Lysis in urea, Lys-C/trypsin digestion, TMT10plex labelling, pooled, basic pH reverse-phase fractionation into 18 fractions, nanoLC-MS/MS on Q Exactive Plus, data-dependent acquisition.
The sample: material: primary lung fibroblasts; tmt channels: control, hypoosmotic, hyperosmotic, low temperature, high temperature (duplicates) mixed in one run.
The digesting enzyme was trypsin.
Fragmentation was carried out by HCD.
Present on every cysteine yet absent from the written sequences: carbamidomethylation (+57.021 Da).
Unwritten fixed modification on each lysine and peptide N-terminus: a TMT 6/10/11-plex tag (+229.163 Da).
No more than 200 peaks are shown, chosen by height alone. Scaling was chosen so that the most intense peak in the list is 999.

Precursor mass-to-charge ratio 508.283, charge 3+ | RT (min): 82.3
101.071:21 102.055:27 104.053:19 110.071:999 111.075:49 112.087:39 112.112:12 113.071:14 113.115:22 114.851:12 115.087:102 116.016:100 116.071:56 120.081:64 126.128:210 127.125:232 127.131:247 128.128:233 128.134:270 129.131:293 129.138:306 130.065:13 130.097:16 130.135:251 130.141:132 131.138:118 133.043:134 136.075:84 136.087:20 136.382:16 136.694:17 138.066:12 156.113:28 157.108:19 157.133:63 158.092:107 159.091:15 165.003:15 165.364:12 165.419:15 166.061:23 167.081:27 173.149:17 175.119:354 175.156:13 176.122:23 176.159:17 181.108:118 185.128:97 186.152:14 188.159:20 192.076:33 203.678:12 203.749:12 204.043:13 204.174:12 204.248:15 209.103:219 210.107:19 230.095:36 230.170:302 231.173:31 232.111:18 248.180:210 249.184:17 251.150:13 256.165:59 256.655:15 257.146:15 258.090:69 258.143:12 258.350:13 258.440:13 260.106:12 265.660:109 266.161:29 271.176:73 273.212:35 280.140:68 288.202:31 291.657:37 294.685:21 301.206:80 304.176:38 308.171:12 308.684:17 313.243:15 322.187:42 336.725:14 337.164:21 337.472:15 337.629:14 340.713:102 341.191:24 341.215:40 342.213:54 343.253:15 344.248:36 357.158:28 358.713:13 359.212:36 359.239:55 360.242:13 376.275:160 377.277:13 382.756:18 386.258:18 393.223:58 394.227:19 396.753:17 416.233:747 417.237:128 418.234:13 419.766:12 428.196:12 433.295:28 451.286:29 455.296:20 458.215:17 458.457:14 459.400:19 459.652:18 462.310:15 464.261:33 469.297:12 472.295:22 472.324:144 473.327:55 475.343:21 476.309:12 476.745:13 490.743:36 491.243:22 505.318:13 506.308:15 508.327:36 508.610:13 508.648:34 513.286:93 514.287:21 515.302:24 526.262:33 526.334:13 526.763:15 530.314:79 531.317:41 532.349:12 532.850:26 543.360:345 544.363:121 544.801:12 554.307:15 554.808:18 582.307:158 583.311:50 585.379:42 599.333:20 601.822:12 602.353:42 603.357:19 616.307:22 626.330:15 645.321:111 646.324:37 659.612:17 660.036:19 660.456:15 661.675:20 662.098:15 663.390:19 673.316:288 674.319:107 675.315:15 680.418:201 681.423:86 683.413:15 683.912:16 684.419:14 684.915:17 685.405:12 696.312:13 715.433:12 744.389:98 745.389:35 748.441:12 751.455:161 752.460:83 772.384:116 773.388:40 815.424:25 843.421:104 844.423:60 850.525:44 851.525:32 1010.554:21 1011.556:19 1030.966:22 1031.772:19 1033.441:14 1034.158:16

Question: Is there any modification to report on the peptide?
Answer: None to report.

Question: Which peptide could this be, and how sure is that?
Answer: ADPCVAHALALR (99%)

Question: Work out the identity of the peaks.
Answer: 110.07 imm. H, 416.23 b2, 175.12 y1, 543.36 y5, 129.14 tag reporter, 230.17 tag ion, 129.13 tag reporter, 673.32 b4, 128.13 tag reporter, 130.14 tag reporter, 127.13 tag reporter, 128.13 tag reporter, 127.13 tag reporter, 209.10 internal AH, 126.13 tag reporter, 680.42 y6, 751.46 y7, 472.32 y4, 133.04 imm. C(cam), 130.14 tag reporter, 417.24 b2 M+1, 544.36 y5 M+1, 131.14 tag reporter, 181.11 internal AH-28, 772.38 b5, 645.32 a4, 158.09 y1-17, 674.32 b4 M+1, 843.42 b6, 340.71 y6^2+, 744.39 a5, 185.13 internal AL, 513.29 b3, 681.42 y6 M+1, 752.46 y7 M+1, 301.21 b1, 271.18 y2-17, 258.09 internal PC, 280.14 internal AHA, 157.13 internal AL-28, 844.42 b6 M+1, 256.17 internal ALA, 393.22 internal AHAL, 359.24 y3, 473.33 y4 M+1, 342.21 y3-17, 111.08 imm. H M+1, 850.53 y8, 322.19 internal HAL, 341.22 y6^2+ M+1, 773.39 b5 M+1, 112.09 imm. R-17, 646.32 a4 M+1, 230.10 internal PC-28, 490.74 b7^2+, 745.39 a5 M+1, 273.21 a1, 526.26 b8^2+, 851.53 y8 M+1, 231.17 tag ion M+1, 288.20 y2, 357.16 internal PCV, 815.42 a6, 176.12 y1 M+1, 491.24 b7^2+ M+1, 514.29 b3 M+1, 1010.55 y9, 455.30 y4-17, 394.23 internal AHAL M+1, 663.39 y6-17, 157.11 y1-18, 210.11 internal AH M+1, 1011.56 y9 M+1, 232.11 internal CV-28, 554.81 y10^2+ M+1, 554.31 y10^2+, 526.76 b8^2+ M+1, 360.24 y3 M+1, 526.33 y5-17, 260.11 internal CV, 428.20 internal PCVA, 308.17 internal VAH

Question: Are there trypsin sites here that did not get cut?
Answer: No.

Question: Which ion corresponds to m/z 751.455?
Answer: At m/z 751.455: y7, corresponding to the last 7 residues (AHALALR), charge 1+.

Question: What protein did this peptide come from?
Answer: Leukocyte receptor cluster member 8 homolog (Leng8, Q8CBY3), residues 693 to 704.